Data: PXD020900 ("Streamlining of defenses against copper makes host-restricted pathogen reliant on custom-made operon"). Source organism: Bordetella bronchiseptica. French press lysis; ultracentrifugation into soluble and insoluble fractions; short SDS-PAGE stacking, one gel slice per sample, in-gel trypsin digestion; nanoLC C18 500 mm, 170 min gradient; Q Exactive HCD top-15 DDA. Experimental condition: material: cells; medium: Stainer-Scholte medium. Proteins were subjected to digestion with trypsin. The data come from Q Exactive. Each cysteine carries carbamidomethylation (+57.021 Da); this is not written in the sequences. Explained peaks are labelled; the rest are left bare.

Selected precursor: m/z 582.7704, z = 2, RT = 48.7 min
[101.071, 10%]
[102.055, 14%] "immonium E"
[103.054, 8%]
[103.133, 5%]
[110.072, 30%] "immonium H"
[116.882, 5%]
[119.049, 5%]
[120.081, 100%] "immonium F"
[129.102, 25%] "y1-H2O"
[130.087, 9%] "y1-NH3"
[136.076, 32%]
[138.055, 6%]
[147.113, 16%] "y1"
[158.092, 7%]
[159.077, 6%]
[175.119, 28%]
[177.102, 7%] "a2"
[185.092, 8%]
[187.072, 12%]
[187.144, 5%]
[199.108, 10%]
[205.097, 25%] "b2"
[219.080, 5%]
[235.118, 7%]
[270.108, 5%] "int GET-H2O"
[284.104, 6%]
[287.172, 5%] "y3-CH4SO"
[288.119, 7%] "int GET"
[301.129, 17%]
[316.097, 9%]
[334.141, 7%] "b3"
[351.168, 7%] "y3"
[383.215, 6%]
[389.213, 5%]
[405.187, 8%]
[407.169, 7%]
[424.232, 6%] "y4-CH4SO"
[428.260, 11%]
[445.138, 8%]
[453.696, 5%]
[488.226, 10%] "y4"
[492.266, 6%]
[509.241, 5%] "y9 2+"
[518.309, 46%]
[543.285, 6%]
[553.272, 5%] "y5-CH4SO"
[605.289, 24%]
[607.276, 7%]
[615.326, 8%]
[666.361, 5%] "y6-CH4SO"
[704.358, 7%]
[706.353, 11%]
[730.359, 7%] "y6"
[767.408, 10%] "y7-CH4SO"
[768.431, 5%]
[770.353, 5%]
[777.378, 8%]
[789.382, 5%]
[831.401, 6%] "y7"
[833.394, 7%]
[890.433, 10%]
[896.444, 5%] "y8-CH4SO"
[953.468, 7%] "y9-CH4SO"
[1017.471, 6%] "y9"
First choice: FGETLEHGM[+15.9949]K (high, 99%)
Precursor mass error: -1.6 ppm
Share of listed intensity explained: 45%
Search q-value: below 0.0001
Measured neutral mass: 1163.526 Da
Residues whose order the peaks leave open: L5-E6, G8-M9